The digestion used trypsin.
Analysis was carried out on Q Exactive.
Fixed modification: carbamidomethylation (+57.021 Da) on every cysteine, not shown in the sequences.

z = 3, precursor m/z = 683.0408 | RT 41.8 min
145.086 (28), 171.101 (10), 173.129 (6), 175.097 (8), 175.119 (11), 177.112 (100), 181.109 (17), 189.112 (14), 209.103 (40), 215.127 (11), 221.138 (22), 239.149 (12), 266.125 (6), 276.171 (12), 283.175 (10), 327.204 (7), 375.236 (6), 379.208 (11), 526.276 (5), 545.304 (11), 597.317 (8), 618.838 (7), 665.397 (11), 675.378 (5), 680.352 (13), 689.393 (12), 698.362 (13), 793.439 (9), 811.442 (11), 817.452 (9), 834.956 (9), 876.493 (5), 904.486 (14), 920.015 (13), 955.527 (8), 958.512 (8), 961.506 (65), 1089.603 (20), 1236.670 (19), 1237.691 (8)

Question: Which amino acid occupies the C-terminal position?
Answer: Arginine, R.

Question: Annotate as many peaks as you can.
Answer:
175.119  y1
181.109  a2
209.103  b2
266.125  b3
276.171  internal FK
375.236  y3
379.208  b4
526.276  b5
545.304  y10²⁺
597.317  b6
618.838  y11²⁺
675.378  y12²⁺
680.352  b7-H2O
689.393  y6
698.362  b7
793.439  b8-H2O
811.442  b8
817.452  y7
834.956  y15²⁺
904.486  y8
920.015  y17²⁺
955.527  y18²⁺
958.512  b9
961.506  y9
1089.603  y10
1236.670  y11

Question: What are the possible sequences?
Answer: HAGIFATIFKGSQSQVTVR
ID confidence: 0.99

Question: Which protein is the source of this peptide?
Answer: DUF4440 domain-containing protein (MXAN_4269, Q1D4H9), residues 80 to 98.

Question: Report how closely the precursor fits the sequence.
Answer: The theoretical m/z is 683.0410, which gives an error of -0.2 ppm.

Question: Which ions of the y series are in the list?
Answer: y1, y3, y6, y7, y8, y9, y10, y11, y12, y15, y17 and y18.

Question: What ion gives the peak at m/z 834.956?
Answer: m/z 834.956 is identified as y15²⁺, representing the last 15 residues (FATIFKGSQSQVTVR), charge 2+.